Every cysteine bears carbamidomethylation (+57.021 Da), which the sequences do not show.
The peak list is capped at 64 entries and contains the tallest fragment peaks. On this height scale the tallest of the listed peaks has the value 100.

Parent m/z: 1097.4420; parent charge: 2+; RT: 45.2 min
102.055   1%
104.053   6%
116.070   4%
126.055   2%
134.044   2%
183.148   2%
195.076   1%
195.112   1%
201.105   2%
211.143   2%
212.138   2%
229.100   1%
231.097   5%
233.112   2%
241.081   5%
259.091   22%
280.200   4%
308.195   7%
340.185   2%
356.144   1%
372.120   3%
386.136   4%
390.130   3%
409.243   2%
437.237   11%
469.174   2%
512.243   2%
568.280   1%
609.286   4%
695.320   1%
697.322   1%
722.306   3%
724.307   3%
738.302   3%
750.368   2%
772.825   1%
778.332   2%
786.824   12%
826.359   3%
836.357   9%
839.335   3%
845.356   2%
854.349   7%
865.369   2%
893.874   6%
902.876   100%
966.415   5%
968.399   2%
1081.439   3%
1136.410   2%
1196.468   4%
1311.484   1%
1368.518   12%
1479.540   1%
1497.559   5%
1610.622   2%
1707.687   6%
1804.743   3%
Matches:
1. EEMPPLEGDDDTSRMEEVD, almost certain, 99%
Mods: none
Chemical formula: C87H136N22O40S2
Calculated mass: 2192.8726 Da
Error: -1.4 ppm
Share of listed intensity explained: 83%
Protein: Heat shock protein HSP 90-alpha (HSP90AA1, P07900)
Protein positions: 714-732
Protein's organism: Homo sapiens
Stretches of unproven order: P5-L6, M15-E17
Peaks accounted for:
a1	102.055
Imm-M	104.053
y1	134.044
int. PL-28	183.148
int. PP	195.112
int. MP-28	201.105
int. PL	211.143
int. MP	229.100
a2	231.097
y2	233.112
b2-18	241.081
b2	259.091
int. PPL	308.195
int. PLE	340.185
b3-18	372.120
b3	390.130
int. PPLE	437.237
b4-18	469.174
int. PPLEGD	609.286
b6	697.322
y6	778.332
b14^2	786.824
b7	826.359
y15^2	854.349
y7	865.369
y16-18^2	893.874
y16^2	902.876
y8	966.415
y17^2	968.399
y9	1081.439
y10	1196.468
y11	1311.484
y12	1368.518
y13-18	1479.540
y13	1497.559
y15	1707.687
y16	1804.743

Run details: The origin of the sample is Homo sapiens. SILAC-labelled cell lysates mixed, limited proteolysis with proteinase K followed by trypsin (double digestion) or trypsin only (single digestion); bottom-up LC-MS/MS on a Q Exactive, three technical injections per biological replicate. Experimental condition: material: cell lysate; method: SILAC, Q Exactive; silac pair: MCF-10A vs MCF-7. Spectra were acquired by HCD fragmentation.